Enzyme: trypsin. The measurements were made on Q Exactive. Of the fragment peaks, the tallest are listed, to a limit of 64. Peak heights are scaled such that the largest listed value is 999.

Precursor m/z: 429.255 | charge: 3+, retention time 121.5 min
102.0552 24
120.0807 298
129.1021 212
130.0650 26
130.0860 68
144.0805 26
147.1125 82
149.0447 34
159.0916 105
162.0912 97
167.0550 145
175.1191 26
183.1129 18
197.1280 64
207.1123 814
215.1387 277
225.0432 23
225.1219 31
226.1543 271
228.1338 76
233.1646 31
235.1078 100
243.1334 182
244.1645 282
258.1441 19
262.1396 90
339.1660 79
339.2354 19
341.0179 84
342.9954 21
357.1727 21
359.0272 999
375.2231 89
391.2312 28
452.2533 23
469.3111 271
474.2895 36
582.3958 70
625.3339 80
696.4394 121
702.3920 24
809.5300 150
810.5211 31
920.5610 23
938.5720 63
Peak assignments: y1 (147.11); y2 (244.16); y4 (469.31); y5 (582.40); y6 (696.44); y7 (809.53); y8 (938.57); b2 (235.11); y1-H2O (129.10); y1-NH3 (130.09); y2-H2O (226.15); y8-H2O (920.56); a2 (207.11); LE-CO internal (215.14); LE-H2O internal (225.12); LN internal (228.13); LE internal (243.13); imm E (102.06); imm F (120.08)
Putative peptide: SFLELNLPKPK, firm
Modifications: none
Molecular formula: C61H100N14O16
Theoretical neutral mass: 1284.7442 Da
Share of listed intensity explained: 60%
Observed mass: 1284.743 Da
Order not fixed by the main ion series: S1-F2, P8-K9